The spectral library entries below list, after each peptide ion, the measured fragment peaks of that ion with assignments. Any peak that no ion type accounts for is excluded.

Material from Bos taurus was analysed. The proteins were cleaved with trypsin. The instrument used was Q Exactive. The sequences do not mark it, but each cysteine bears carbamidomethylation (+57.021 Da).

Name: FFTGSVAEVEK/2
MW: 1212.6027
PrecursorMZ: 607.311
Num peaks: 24
102.056 3 imm(E)
120.081 100 imm(F)
129.103 8 y1-H2O
147.114 7 y1
159.077 2 internal-TG
187.109 3 internal-SV
221.129 3 internal-FT-CO
229.119 2 internal-EV
249.124 2 internal-FT
258.146 4 y2-H2O
267.150 52 a2
276.157 4 y2
295.145 16 b2
375.225 7 y3
451.237 3 y9-H2O++
504.267 4 y4
524.772 5 y10-H2O++
575.306 9 y5
674.372 6 y6
761.406 6 y7
818.429 17 y8
901.463 3 y9-H2O
919.476 42 y9
1066.545 4 y10
Match confidence: almost certain

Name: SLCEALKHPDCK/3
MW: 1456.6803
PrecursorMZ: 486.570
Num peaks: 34
110.072 5 imm(H)
129.103 16 y1-H2O
130.087 3 y1-NH3
133.044 14 imm(C(cam))
147.113 8 y1
173.093 5 internal-EA-CO
173.129 100 a2
183.077 4 internal-EA-H2O
201.088 4 internal-EA
201.124 15 b2
242.187 3 internal-LK
260.117 3 y4++
262.087 9 internal-CE-CO
289.134 2 y2-H2O
290.082 13 internal-CE
290.118 3 y2-NH3
307.145 32 y2
361.119 17 internal-CEA
419.864 5 y10+++
422.172 4 y3
474.204 5 internal-LCEA
484.754 5 y8++
501.214 3 y4-H2O
519.225 27 y4
540.271 3 y9-H2O++
549.276 6 y9++
620.287 3 y10-H2O++
620.780 3 y10-NH3++
629.292 32 y10++
638.274 7 y5-H2O
656.284 11 y5
784.380 7 y6
897.464 5 y7
968.501 8 y8
Match confidence: almost certain

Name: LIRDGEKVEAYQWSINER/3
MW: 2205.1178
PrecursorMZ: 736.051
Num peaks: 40
101.072 4 imm(Q)
102.056 4 imm(E)
136.076 44 imm(Y)
175.120 20 y1
199.182 18 a2
201.124 8 internal-SI
227.176 4 b2
229.119 7 internal-VE
292.130 12 internal-YQ
401.180 4 y3-NH3
406.737 9 b7++
418.206 14 y3
447.266 18 b8-H2O++
456.271 12 b8++
498.306 4 b4
511.788 3 b9-H2O++
520.793 17 b9++
531.291 10 y4
556.311 12 b10++
618.323 65 y5
637.842 9 b11++
684.369 19 b6
701.872 7 b12++
702.372 10 b12++ isotope
730.374 18 p-NH3+++
794.913 4 b13++
804.403 100 y6
812.465 23 b7
883.538 4 a8
911.533 11 b8
915.433 16 y7-NH3
932.462 57 y7
1040.575 7 b9
1095.527 37 y8
1111.616 7 b10
1166.564 27 y9
1274.680 4 b11
1275.677 4 b11 isotope
1295.608 22 y10
1394.674 3 y11
Match confidence: almost certain

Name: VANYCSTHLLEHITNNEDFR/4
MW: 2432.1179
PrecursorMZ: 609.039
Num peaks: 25
110.072 52 imm(H)
120.082 27 imm(F)
133.044 33 imm(C(cam))
136.076 66 imm(Y)
143.119 78 a2
158.093 8 y1-NH3
171.114 51 b2
175.120 21 y1
186.088 28 internal-AN
250.120 39 internal-NY-CO
251.152 9 internal-HL
278.115 11 internal-NY
285.157 10 b3
322.189 100 y2
573.272 8 y9++
680.303 8 y5
694.344 29 y11++
794.346 25 y6
819.410 9 y13++
869.931 8 y14++
895.394 71 y7
913.449 17 y15++
993.465 26 y16++
1008.478 23 y8
1145.537 9 y9
Match confidence: almost certain